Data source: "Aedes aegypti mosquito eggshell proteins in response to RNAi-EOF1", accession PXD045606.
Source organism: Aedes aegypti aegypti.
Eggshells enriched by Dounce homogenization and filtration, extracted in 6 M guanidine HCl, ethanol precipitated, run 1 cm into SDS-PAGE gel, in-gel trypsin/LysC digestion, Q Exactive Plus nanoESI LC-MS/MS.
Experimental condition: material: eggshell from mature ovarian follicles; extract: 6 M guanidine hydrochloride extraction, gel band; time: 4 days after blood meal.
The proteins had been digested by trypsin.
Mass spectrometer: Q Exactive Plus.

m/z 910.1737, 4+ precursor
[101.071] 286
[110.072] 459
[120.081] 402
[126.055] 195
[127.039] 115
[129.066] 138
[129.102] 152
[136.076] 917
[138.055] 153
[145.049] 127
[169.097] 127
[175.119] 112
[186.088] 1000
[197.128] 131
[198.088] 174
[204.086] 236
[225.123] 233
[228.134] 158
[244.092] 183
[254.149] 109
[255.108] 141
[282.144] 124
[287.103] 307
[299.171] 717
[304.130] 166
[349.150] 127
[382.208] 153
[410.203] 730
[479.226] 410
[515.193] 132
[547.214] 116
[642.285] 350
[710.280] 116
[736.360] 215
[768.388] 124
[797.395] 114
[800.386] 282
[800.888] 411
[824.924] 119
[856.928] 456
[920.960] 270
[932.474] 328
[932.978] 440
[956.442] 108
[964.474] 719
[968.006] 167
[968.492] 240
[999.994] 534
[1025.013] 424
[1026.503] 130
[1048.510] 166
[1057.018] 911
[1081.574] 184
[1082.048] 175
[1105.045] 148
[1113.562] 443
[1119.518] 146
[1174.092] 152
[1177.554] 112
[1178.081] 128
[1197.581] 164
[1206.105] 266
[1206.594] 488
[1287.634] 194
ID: QLGQC(+57.02)YADQYGQLNASQLQYRPM(+15.99)TNLQYNR
Estimated confidence: fairly confident
Modified residues: carbamidomethylation on C5 and oxidation on M23 | Monoisotopic mass: 3636.6838 Da | Explained intensity: 63% | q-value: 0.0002 | Organism: Aedes aegypti | Neutral mass: 3636.666 Da
Interpreted peaks: 175.119 = y1 +R, 736.360 = y11 2+, 800.386 = y12 2+ +Q, 856.928 = y13 2+ +L, 920.960 = y14 2+ +Q, 964.474 = y15 2+ +S, 999.994 = y16 2+ +A, 1057.018 = y17 2+ +N, 1113.562 = y18 2+ +L, 1206.105 = y20 2+ +GQ, 1287.634 = y21 2+ +Y, 299.171 = b3 +QLG, 768.388 = y12-CH4SO 2+, 932.474 = y15-CH4SO 2+, 1025.013 = y17-CH4SO 2+, 1048.510 = y17-NH3 2+, 1105.045 = y18-NH3 2+, 1174.092 = y20-CH4SO 2+, 1197.581 = y20-NH3 2+, 225.123 = b2-NH3, 282.144 = b3-NH3, 410.203 = b4-NH3, 101.071 = a1, 186.088 = internal GQ, 228.134 = internal LN, 244.092 = internal DQ, 349.150 = internal QYG, 136.076 = imm Y, 800.888 = y12 2+ 13C, 932.978 = y15-CH4SO 2+ 13C